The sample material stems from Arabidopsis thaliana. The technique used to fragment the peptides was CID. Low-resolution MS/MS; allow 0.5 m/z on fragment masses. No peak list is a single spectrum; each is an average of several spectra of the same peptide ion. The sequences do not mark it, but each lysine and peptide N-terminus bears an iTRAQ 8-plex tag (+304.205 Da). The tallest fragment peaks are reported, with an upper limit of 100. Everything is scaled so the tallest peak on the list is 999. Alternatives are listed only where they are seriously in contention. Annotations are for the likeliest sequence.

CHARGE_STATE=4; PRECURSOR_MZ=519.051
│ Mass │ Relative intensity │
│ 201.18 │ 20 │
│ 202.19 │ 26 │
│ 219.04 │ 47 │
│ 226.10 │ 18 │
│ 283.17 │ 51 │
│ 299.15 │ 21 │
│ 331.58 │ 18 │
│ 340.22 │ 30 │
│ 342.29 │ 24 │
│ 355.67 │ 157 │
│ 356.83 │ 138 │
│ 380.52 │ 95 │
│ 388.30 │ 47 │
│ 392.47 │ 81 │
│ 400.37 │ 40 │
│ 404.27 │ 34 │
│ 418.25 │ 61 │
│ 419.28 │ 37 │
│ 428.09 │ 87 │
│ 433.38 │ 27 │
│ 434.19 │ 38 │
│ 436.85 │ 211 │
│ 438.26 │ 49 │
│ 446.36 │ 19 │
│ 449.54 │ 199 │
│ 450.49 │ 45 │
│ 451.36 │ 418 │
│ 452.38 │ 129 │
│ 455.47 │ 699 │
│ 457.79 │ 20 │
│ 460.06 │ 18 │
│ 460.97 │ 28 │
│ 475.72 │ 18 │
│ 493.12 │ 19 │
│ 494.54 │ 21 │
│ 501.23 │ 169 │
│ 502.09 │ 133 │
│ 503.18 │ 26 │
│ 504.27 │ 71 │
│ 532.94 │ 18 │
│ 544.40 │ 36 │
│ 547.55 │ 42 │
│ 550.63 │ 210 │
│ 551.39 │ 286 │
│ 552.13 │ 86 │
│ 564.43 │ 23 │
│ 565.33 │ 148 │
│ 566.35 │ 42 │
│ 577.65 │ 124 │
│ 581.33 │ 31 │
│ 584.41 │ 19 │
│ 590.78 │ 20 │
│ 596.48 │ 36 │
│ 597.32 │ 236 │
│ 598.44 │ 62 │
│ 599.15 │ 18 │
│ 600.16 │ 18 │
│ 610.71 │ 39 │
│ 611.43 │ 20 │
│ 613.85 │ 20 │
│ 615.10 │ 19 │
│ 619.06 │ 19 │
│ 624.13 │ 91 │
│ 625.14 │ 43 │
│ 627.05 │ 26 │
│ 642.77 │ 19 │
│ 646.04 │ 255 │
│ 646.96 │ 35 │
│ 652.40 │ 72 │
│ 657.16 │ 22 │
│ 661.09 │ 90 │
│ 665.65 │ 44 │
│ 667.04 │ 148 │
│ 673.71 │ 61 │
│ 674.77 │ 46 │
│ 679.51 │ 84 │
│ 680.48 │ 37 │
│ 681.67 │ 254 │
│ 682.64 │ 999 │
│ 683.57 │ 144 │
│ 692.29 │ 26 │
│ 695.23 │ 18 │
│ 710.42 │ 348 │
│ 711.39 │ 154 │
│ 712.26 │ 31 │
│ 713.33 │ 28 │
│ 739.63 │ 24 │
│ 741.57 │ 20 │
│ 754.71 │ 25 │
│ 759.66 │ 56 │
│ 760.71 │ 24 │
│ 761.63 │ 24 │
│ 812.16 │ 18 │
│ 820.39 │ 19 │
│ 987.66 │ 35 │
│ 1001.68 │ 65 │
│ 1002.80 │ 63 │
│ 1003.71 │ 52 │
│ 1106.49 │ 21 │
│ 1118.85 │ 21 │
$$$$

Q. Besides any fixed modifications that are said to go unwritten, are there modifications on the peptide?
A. Modifications to report: none.

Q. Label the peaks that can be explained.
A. 355.67 is b3 2+, 392.47 is y4 2+, 428.09 is y5 2+, 434.19 is b1, 451.36 is y1, 452.38 is y1 M+1, 565.33 is y2, 566.35 is y2 M+1, 577.65 is y8 2+, 597.32 is b2, 598.44 is b2 M+1, 646.04 is b9 2+, 681.67 is b10 2+, 682.64 is y10 2+, 710.42 is b3, 711.39 is b3 M+1, 1106.49 is b7

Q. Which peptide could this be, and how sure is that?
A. EYLPIEGLAAFNK, 99%

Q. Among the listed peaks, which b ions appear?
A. b1, b2, b3, b7, b9 and b10.

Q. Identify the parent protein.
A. Aspartate aminotransferase, chloroplastic (ASP5, P46248), residues 115 to 127.

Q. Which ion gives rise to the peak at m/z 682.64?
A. m/z 682.64 represents y10 2+, namely the last 10 residues (PIEGLAAFNK), charge 2+.

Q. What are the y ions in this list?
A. y1, y2, y4, y5, y8 and y10.